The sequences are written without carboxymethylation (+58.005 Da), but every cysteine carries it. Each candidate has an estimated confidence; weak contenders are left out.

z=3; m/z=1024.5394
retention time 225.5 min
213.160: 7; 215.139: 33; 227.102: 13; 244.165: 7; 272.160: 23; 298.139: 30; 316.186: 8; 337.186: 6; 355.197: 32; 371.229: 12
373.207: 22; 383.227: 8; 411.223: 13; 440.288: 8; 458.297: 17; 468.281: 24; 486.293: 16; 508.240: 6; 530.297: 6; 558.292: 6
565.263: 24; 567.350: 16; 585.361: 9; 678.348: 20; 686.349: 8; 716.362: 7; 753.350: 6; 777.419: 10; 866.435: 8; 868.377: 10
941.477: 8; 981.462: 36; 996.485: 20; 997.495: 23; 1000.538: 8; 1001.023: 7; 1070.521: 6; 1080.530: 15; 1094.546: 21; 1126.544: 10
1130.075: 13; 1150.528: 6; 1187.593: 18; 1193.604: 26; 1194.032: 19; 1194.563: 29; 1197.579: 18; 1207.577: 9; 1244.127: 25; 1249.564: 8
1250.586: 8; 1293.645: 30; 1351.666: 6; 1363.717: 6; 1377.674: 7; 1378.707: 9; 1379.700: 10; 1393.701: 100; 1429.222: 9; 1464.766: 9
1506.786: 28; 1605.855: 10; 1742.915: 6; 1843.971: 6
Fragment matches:
m/z 213.16: int(IV)
m/z 215.14: b2
m/z 272.16: int(LTG)
m/z 316.19: b3
m/z 355.20: b4-H2O
m/z 371.23: int(TGIV)
m/z 373.21: b4
m/z 458.30: a5
m/z 468.28: b5-H2O
m/z 486.29: b5
m/z 508.24: y4
m/z 565.26: y5
m/z 567.35: b6-H2O
m/z 585.36: b6
m/z 678.35: y6
m/z 777.42: y7
m/z 997.50: y9
m/z 1000.54: y19++
m/z 1126.54: y10
m/z 1130.08: y22++
m/z 1187.59: y23++
m/z 1197.58: y11
m/z 1244.13: y24++
m/z 1293.65: y25++
m/z 1378.71: y27++
m/z 1393.70: y13
m/z 1429.22: y28++
m/z 1506.79: y14
m/z 1605.86: y15
m/z 1742.92: y16
m/z 1843.97: y17
Best hit: TLTGIVIDSGDGVTHVIPVAEGYVIGSCIK, very strong
PTMs: only the fixed ones; Share of listed intensity explained: 60%; Cleavages seen: 20 of 29; Neutral mass: 3070.596 Da; Stretches of unproven order: T1-L2, S9-D11, G12-V13, P18-V19, G22-Y23, S27-K30

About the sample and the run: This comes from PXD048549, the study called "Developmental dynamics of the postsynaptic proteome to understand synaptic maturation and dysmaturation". The study covers Callithrix jacchus and Mus musculus. Postsynaptic density purified by differential and sucrose gradient centrifugation; reduction, carboxymethylation, desalting, trypsin digestion; nano-LC C18 250 min gradient on Q Exactive HF-X, positive mode, top-10 data-dependent acquisition, label-free quantification. Recorded for this sample: health: normal; time: adult; extract: postsynaptic density fraction. The enzyme used for digestion was trypsin. Instrument: Q Exactive HF-X; fragmentation: HCD.